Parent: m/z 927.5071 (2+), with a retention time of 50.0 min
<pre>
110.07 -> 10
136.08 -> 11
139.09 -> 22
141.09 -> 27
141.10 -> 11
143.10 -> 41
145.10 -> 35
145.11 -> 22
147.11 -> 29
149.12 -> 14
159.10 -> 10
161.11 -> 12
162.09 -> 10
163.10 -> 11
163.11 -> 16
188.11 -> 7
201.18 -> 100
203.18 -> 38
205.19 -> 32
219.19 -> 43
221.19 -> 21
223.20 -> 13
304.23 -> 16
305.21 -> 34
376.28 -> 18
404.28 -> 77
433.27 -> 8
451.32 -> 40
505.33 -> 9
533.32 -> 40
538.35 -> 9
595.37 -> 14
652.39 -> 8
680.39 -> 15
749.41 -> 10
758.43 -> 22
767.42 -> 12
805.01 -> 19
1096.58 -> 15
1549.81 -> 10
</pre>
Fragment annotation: y1 = 451.32; y2 = 538.35; y3 = 595.37; y4 = 758.43; b1 = 404.28; b2 = 533.32; b3 = 680.39; b4 = 767.42; b7 = 1096.58; b4-H2O = 749.41; a1 = 376.28; a2 = 505.33; a3 = 652.39; immonium Y = 136.08; cleaved tag = 305.21
Proposed peptide: [iTRAQ8plex]-VEFSLTDYGSK[iTRAQ8plex] - 0.99
Error: -1.9 ppm; Matched intensity: 37%; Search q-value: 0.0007; Protein's organism: Homo sapiens; Observed mass: 1853.000 Da; Order taken from the database: L5-D7

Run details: The sample analysed here came from Homo sapiens. Experimental condition: material: uterosacral ligament connective tissue. Protein cleavage by trypsin. Mass spectrometer used: Q Exactive.